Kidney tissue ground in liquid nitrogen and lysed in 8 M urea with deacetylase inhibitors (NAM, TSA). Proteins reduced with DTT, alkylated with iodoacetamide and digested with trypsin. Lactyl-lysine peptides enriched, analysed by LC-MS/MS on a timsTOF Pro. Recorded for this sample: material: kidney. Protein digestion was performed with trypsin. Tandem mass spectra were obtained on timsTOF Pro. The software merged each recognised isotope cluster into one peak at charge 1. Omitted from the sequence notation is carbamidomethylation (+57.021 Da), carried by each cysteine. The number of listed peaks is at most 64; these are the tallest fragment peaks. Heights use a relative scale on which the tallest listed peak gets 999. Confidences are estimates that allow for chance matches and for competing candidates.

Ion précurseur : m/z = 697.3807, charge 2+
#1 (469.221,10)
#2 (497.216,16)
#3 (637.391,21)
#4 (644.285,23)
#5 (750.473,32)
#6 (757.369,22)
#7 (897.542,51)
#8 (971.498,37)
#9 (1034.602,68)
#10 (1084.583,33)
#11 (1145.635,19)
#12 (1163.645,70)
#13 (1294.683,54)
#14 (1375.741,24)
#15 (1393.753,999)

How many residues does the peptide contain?
10 residues in total.

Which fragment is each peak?
469.22 [a4], 497.22 [b4], 637.39 [y4], 644.29 [b5], 750.47 [y5], 757.37 [b6], 897.54 [y6], 971.50 [b7], 1034.60 [y7], 1084.58 [b8], 1145.64 [y8-H2O], 1163.65 [y8], 1294.68 [y9], 1393.75 [parent]

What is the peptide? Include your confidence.
VMEHFIK[hydroxyisobutyryl]LYK
Chance of being right: 90%

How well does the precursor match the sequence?
Since the calculated m/z is 697.3810, the error works out to -0.5 ppm.

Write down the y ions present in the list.
y4, y5, y6, y7, y8 and y9.